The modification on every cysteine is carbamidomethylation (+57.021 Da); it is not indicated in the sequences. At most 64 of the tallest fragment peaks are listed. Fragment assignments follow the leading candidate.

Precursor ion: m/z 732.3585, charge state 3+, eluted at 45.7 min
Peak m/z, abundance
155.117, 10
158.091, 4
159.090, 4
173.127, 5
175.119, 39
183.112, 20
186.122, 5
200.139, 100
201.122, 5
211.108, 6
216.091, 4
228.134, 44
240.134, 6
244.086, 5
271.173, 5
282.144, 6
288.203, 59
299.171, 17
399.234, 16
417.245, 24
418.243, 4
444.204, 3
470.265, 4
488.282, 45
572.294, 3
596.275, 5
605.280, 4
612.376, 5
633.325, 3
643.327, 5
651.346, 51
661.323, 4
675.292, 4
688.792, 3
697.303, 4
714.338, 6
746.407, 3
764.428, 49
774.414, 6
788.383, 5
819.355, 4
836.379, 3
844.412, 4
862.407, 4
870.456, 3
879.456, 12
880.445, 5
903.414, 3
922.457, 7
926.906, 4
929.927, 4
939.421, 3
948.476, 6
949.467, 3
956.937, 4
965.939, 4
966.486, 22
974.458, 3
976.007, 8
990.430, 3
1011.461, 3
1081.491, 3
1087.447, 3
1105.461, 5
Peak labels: y1+ (175.119), y2+ (288.203), y3+ (417.245), y4+ (488.282), y5+ (651.346), y6+ (764.428), y7+ (879.456), y8+ (966.486), y1-NH3+ (158.091), y2-NH3+ (271.173), y3-H2O+ (399.234), y8-H2O+ (948.476), y8-NH3+ (949.467), internal SL-CO (173.127), internal SL-H2O (183.112), internal KG (186.122), internal AK (200.139), internal SL (201.122)
Suggested sequence: [Carbamyl]-N[Deamidated]LAKGKEESLDSDLYAELR (highly likely); alternatively [Carbamyl]-NLAKGKEESLDSDLYAELR via the M+1 peak (less likely)
Deamidation and a 13C precursor both add about 1 Da.
Mods: carbamylation on the N-terminus and deamidation on N1 | Formula: C93H151N25O36 | Theoretical neutral mass: 2194.0754 Da | Precursor mass error: -9.9 ppm | Cleavages seen: 8 of 18 | Protein: Platelet basic protein (PPBP, P02775) | Residues: 44-62

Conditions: Derived from Homo sapiens. Sample conditions: clinical group: rheumatoid arthritis; material: CD14+ monocytes; method: LC-MS/MS Q Exactive. Cleavage enzyme: trypsin. Ion dissociation was performed by HCD.